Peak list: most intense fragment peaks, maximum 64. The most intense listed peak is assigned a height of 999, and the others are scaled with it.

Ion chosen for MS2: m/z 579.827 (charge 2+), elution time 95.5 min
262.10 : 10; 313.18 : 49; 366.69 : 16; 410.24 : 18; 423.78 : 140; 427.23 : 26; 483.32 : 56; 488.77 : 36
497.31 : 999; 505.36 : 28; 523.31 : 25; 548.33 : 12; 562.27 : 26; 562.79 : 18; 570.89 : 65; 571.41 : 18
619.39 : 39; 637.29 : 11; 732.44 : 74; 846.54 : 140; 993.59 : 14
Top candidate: (+304.21)-TVNINFF (confidence 99%)
Theoretical neutral mass: 1157.6405 Da
Bonds covered: 5 of 6
Species: Streptomyces formicae
Precursor neutral mass: 1157.639 Da
Termini: one end was not made by the enzyme
Order not shown by the fragments: T1-V2
Assignments: 313.18 y2; 427.23 y3; 505.36 b2; 523.31 y4-17; 570.89 parent-18(2+); 619.39 b3; 637.29 y5-17; 732.44 b4; 846.54 b5; 993.59 b6

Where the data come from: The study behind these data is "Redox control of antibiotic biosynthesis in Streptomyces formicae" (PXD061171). Sample: Streptomyces formicae. The study examines how the formicamycin biosynthetic gene cluster in Streptomyces formicae is regulated by its pathway-specific regulators, including the redox-sensitive MarR-family repressor ForJ. Whole-cell proteomics compared wild type with a forJ deletion mutant grown on solid medium, using TMT16plex multiplexing with high-pH reversed-phase fractionation. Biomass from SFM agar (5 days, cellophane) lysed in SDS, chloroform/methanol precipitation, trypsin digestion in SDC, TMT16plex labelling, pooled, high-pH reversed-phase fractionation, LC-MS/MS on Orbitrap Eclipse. Sample conditions: material: whole-cell biomass; medium: SFM agar; time: 5 days growth. The sample was digested using trypsin. Run on Orbitrap Eclipse, fragmented with CID. Expect fragment mass errors of up to 0.5 m/z.